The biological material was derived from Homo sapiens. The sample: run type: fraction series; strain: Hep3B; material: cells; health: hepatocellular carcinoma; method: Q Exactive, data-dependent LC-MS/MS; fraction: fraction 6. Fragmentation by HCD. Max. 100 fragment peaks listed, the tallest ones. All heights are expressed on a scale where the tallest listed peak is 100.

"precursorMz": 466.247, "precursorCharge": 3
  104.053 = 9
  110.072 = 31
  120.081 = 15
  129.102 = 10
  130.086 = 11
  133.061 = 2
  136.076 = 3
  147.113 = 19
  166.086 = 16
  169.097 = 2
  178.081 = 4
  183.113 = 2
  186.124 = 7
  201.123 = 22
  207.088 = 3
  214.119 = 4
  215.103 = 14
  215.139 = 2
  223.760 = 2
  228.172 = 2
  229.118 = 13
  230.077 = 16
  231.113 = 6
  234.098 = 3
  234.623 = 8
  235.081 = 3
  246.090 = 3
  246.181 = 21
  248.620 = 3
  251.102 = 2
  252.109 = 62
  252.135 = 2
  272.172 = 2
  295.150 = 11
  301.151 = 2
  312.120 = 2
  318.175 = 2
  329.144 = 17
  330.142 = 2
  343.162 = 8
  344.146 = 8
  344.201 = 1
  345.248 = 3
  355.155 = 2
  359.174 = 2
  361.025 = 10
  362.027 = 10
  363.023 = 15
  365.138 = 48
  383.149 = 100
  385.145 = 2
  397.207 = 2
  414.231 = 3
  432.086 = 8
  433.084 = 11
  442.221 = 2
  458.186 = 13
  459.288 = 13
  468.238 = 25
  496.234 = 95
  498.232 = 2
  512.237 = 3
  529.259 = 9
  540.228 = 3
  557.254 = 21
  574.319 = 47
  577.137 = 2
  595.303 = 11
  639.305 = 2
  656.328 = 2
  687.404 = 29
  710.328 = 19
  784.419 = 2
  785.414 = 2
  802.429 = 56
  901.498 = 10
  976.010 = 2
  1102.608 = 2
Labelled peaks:
104.053: imm(M)
110.072: imm(H)
129.102: y1-H2O
130.086: y1-NH3
147.113: y1
186.124: NV-CO internal
201.123: DL-CO internal
214.119: NV internal
215.103: VD internal
228.172: y2-H2O
229.118: DL internal
230.077: DN internal
234.098: b2-H2O
235.081: b2-NH3
246.090: NM internal
246.181: y2
248.620: b4^2+
252.109: b2
329.144: DNV internal
343.162: LDN internal
344.146: DLD internal
344.201: y6^2+
345.248: y3
355.155: a3
359.174: NMI internal
365.138: b3-H2O
383.149: b3
458.186: DLDN internal
459.288: y4
468.238: a4
496.234: b4
574.319: y5
595.303: b5
687.404: y6
710.328: b6
784.419: y7-H2O
802.429: y7
901.498: y8
Interpretation: HNMIVDLDNVVK (prob. 99%)
Mods: none; Bond coverage: 10 of 11; Source protein: MICOS complex subunit MIC60 (IMMT, Q16891); Protein positions: 332-343; Residues whose order the peaks leave open: H1-N2